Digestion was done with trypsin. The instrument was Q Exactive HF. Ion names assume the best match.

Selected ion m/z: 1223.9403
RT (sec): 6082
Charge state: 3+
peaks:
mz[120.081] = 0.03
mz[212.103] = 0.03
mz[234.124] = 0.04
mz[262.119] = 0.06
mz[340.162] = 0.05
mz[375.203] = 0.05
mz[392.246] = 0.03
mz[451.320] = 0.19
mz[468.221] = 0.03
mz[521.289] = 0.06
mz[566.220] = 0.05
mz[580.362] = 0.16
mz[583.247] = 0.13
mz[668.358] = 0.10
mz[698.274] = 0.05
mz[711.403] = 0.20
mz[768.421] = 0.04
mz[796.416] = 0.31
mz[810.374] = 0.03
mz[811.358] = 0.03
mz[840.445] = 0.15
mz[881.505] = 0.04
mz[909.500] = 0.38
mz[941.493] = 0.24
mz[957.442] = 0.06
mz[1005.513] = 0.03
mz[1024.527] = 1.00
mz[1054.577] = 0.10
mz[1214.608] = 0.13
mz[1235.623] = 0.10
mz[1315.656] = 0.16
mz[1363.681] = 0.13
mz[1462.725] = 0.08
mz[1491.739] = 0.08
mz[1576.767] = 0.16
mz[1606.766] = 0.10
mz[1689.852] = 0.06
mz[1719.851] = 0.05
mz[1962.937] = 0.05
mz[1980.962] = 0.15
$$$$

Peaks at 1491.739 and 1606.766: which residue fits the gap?
With a residue mass of 115.027, aspartate (D) matches the gap of 115.027.

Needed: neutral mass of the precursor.
Result 3668.799 Da; calc: (m/z − 1.00728) × 3.

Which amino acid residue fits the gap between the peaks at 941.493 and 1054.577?
Between the peaks lies a gap of 113.084, matching leucine or isoleucine (L/I), for which the residue mass is 113.084.

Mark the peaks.
451.32  y1 +K[TMTpro]
580.36  y2 +E
711.40  y3 +M
840.45  y4 +E
941.49  y5 +T
1054.58  y6 +L
1214.61  y7 +C[Carbamidomethyl]
1315.66  y8 +T
1462.73  y9 +F
1576.77  y10 +N
1689.85  y11 +I
392.25  b1 +[TMTpro]-S
521.29  b2 +E
668.36  b3 +F
796.42  b4 +Q
909.50  b5 +I
1024.53  b6 +D
1235.62  b8 +PN
1363.68  b9 +Q
1491.74  b10 +Q
1606.77  b11 +D
1719.85  b12 +I
1980.96  b14 +NF
1962.94  b14-H2O
768.42  a4
881.51  a5
212.10  PN internal
234.12  NF-CO internal
262.12  NF internal
340.16  PNQ internal
375.20  INF internal
468.22  PNQQ internal
583.25  PNQQD internal
120.08  imm. F

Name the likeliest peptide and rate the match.
[TMTpro]-SEFQIDPNQQDINFINFTC[Carbamidomethyl]LTEMEK[TMTpro]
Certainty: 99%

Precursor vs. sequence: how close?
Theoretical m/z = 1223.9402, thus error = +0.1 ppm.

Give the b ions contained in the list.
b1, b2, b3, b4, b5, b6, b8, b9, b10, b11, b12 and b14.

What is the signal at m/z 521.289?
The signal at m/z 521.289 corresponds to b2, namely the first 2 residues (SE), charge 1+.

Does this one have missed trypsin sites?
No site was missed.